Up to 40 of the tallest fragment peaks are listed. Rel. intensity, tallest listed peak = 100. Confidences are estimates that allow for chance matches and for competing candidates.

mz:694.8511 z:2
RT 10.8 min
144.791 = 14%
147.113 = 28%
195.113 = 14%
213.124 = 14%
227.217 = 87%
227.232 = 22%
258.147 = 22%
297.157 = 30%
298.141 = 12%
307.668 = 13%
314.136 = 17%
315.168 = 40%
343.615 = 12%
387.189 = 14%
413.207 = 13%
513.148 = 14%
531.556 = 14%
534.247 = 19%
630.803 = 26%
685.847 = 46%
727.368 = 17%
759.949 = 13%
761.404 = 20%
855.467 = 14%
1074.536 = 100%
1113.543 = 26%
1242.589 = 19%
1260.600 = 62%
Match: KGEPTDVKEEEK
ID confidence: confident, 99%
PTMs: none | Monoisotopic mass: 1387.6831 Da | Matched intensity: 71% | Cleavages seen: 7 of 11 | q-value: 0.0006 | Organism: Danio rerio | Stretches of unproven order: G2-E3, P4-D6
Peaks accounted for:
144.791 = 14% <none>
147.113 = 28% <y1>
195.113 = 14% <none>
213.124 = 14% <none>
227.217 = 87% <none>
227.232 = 22% <none>
258.147 = 22% <y2-18>
297.157 = 30% <b3-18>
298.141 = 12% <b3-17>
307.668 = 13% <none>
314.136 = 17% <int(PTD)>
315.168 = 40% <b3>
343.615 = 12% <none>
387.189 = 14% <y3-18>
413.207 = 13% <int(PTDV)>
513.148 = 14% <none>
531.556 = 14% <none>
534.247 = 19% <y4>
630.803 = 26% <y11^2>
685.847 = 46% <precursor-18^2>
727.368 = 17% <b7>
759.949 = 13% <none>
761.404 = 20% <y6>
855.467 = 14% <b8>
1074.536 = 100% <y9>
1113.543 = 26% <b10>
1242.589 = 19% <b11>
1260.600 = 62% <y11>

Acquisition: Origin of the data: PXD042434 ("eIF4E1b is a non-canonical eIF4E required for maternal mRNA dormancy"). The sample comes from Danio rerio. Protein digestion was performed with trypsin. The fragmentation method was HCD.